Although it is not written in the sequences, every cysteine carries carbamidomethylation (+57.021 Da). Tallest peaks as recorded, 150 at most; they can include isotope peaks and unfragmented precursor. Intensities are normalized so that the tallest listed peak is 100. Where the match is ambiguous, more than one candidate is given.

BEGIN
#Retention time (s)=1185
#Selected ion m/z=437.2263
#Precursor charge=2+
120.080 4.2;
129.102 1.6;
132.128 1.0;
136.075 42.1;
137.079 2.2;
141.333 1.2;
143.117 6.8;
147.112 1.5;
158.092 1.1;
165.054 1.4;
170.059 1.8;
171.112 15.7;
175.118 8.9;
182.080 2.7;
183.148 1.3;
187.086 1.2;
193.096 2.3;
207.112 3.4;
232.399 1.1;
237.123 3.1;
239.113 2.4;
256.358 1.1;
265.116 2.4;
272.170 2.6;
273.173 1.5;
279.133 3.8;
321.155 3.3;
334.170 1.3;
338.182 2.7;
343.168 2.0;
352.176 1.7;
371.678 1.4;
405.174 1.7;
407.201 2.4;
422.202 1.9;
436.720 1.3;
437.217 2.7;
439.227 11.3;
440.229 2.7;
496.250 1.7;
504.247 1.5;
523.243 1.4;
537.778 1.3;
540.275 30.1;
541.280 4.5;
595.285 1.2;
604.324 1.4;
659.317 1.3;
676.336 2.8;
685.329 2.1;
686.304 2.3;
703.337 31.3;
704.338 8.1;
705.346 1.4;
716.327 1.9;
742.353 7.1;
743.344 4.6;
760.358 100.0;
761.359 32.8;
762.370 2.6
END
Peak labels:
  175.118 y(1)
  338.182 y(2)
  439.227 y(3)
  540.275 y(4)
  703.337 y(5)
  352.176 y(5)(2+)
  760.358 y(6)
  171.112 b(2)
  334.170 b(3)
  158.092 y(1)-NH3
  321.155 y(2)-NH3
  422.202 y(3)-NH3
  523.243 y(4)-NH3
  685.329 y(5)-H2O
  686.304 y(5)-NH3
  343.168 y(5)-H2O(2+)
  742.353 y(6)-H2O
  371.678 y(6)-H2O(2+)
  143.117 a(2)
  237.123 internal YT-CO
  265.116 internal YT
  136.075 imm. Y
  137.079 imm. Y+i
  440.229 y(3)+i
  541.280 y(4)+i
  704.338 y(5)+i
  705.346 y(5)+2i
  761.359 y(6)+i
Peptide: IGYTTYR
Chance of being right: 0.99
Mods: none
Calculated mass: 872.4392 Da
Mass error: -1.3 ppm
Explained intensity: 84%
Backbone bonds with an ion: 6 of 6

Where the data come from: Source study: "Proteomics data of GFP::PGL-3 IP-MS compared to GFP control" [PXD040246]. The sample was taken from Caenorhabditis elegans. Digestion protease: trypsin. These are HCD spectra acquired on Orbitrap Exploris 480.